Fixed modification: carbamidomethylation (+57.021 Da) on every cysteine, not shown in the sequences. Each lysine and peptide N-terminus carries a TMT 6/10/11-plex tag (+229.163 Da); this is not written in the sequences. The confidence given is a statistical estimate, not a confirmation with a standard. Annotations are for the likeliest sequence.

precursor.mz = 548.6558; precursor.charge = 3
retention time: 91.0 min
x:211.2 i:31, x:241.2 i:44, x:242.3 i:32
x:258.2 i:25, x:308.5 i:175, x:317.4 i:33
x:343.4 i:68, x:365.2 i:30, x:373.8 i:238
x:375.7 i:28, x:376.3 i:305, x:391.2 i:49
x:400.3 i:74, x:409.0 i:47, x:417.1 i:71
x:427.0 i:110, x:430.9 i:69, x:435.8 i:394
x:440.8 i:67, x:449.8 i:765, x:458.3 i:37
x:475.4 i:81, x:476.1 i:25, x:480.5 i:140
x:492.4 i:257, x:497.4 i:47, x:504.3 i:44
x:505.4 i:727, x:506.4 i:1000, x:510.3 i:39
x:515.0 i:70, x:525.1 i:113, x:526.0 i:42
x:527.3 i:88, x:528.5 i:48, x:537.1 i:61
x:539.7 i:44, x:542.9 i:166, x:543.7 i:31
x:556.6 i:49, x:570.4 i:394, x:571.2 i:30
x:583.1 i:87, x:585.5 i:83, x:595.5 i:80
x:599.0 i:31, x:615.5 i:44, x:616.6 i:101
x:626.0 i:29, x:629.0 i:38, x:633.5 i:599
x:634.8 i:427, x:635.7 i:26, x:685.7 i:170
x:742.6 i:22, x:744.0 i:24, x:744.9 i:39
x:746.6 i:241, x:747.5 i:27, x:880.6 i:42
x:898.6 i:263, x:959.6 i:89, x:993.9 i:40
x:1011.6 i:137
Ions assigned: 343.4 (b1), 373.8 (y4²⁺), 376.3 (y1), 400.3 (b5²⁺), 449.8 (b6²⁺), 480.5 (b2), 505.4 (y2), 506.4 (b7²⁺), 542.9 (p-H2O³⁺), 570.4 (b8²⁺), 583.1 (y8²⁺), 595.5 (b3), 615.5 (y3-H2O), 633.5 (y3), 634.8 (b9²⁺), 742.6 (b4), 746.6 (y4), 747.5 (y4+i), 880.6 (b6-H2O), 898.6 (b6), 1011.6 (b7)
Assignment: IHN(deam)FGVIQEK
How sure: 98%
Could also be: -
Modifications: deamidation on N3
Molecular formula: C70[13C]8H124N16[15N]2O20
Calculated monoisotopic mass: 1642.9448 Da
Cleavages seen: 9 of 9
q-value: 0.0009
Order not fixed by the main ion series: none

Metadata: organism=Mus musculus. The digestion used trypsin. Instrument: Orbitrap Fusion (fragmentation by CID). Low-resolution MS/MS; allow 0.5 m/z on fragment masses.